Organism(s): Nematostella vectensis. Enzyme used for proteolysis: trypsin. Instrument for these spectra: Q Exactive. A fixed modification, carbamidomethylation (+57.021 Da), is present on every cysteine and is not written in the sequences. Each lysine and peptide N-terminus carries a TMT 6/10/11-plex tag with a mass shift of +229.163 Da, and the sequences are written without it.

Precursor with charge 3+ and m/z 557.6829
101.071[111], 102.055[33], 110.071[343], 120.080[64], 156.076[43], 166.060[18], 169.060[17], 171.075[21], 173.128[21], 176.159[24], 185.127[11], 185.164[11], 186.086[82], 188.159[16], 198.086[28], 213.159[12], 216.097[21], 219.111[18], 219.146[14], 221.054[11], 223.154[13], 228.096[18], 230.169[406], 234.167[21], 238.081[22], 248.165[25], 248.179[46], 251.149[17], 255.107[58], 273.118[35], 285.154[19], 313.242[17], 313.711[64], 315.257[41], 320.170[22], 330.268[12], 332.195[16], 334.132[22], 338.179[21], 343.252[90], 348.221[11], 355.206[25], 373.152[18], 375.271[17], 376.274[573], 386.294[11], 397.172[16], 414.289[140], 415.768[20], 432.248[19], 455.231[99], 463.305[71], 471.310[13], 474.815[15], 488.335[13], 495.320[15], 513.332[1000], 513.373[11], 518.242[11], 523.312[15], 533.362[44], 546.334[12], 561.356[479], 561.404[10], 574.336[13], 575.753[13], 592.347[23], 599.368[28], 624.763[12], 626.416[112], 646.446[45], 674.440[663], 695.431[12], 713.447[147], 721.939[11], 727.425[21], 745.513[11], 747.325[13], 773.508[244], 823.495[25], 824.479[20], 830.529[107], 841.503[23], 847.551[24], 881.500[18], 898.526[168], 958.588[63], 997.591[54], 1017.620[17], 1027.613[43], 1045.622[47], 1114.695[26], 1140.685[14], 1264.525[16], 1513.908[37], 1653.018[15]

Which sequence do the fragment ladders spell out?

At charge 3+, a precursor m/z of 557.6829 gives a neutral mass of 1670.027 Da.

y ladder, read from the C-terminal end, beginning with water plus a proton (19.018):
y1 376.274: +357.256 = K(+229.16)
y2 513.332: +137.058 = H
y3 626.416: +113.084 = L/I
y4 713.447: +87.031 = S
y5 841.503: +128.056 = Q
y6 898.526: +57.023 = G
y7 997.591: +99.065 = V
Delta (MH+ - last y): 673.44 = a gap that may be K(+229.16) + S, after taking off the terminal +229.16 (this step gives no order)

b ladder from the N-terminus, baseline proton = 1.007:
b1 343.252: +342.245 = L/I with the terminal +229.16
b2 414.289: +71.037 = A
b3 561.356: +147.067 = F
b4 674.440: +113.084 = L/I
b5 773.508: +99.068 = V
b6 830.529: +57.021 = G
b7 958.588: +128.059 = Q
b8 1045.622: +87.034 = S
The gap from the last b ion to the whole peptide (MH+, less water) is 607.40, which corresponds to a gap of unknown composition

The spectrum is assigned to LAFLVGQSLHK, calculated mass 1670.029 Da. The steps do not tell L from I, so the letters chosen there are not shown by the ladders.

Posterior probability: 0.99
Explained peaks: 376.274 is y1; 513.332 is y2; 626.416 is y3; 313.711 is y3²⁺; 713.447 is y4; 841.503 is y5; 898.526 is y6; 997.591 is y7; 343.252 is b1; 414.289 is b2; 561.356 is b3; 674.440 is b4; 773.508 is b5; 830.529 is b6; 958.588 is b7; 1045.622 is b8; 495.320 is y2-H2O; 695.431 is y4-H2O; 348.221 is y4-H2O²⁺; 823.495 is y5-H2O; 824.479 is y5-NH3; 881.500 is y6-NH3; 1027.613 is b8-H2O; 1140.685 is b9-H2O; 315.257 is a1; 386.294 is a2; 533.362 is a3; 646.446 is a4; 745.513 is a5; 1017.620 is a8; 185.164 is internal-LV-CO; 186.086 is internal-GQ; 198.086 is internal-QS-H2O; 213.159 is internal-LV; 216.097 is internal-QS; 219.111 is internal-AF; 223.154 is internal-LH-CO; 251.149 is internal-LH; 255.107 is internal-GQS-H2O; 273.118 is internal-GQS; 285.154 is internal-VGQ; 320.170 is internal-SLH-H2O; 332.195 is internal-AFL; 338.179 is internal-SLH; 101.071 is Imm-Q; 110.071 is Imm-H; 120.080 is Imm-F; 230.169 is intact tag